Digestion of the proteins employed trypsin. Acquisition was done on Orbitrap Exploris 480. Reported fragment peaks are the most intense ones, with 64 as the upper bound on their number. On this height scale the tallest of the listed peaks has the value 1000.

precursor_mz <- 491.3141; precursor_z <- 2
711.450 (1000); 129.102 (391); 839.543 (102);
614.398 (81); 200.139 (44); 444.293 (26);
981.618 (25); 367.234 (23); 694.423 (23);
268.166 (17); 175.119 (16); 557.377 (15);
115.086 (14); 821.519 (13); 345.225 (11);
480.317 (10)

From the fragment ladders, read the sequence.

A neutral mass of 980.614 Da follows from the precursor at m/z 491.3141 with charge 2+.

y series read C-terminus first; origin at water plus a proton (19.018):
y1 175.119: +156.101 = R
y3 345.225: +170.106 = a gap, perhaps A + V, or G + L/I
y4 444.293: +99.068 = V
y5 557.377: +113.084 = L/I
y6 614.398: +57.021 = G
y7 711.450: +97.052 = P
y8 839.543: +128.093 = K
Subtracting the last y ion from MH+: 142.08 = a mass that would fit A + A

Sequence with mass gaps: [142.08 Da]KPGLV[170.106 Da]R. L is written for L/I.

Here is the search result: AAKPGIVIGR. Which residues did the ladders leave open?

- AA: calculated 142.074, observed 142.08
- IG: calculated 170.106, observed 170.106
Total: 980.613 Da calculated, 980.614 Da from the precursor.

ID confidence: 99%
Ions assigned: {"115.086": "a2+", "175.119": "y1+", "200.139": "internal-AK", "268.166": "internal-PGI", "345.225": "y3+", "367.234": "b8-NH3++", "444.293": "y4+", "480.317": "internal-PGIVI", "557.377": "y5+", "614.398": "y6+", "694.423": "y7-NH3+", "711.450": "y7+", "839.543": "y8+", "981.618": "parent+"}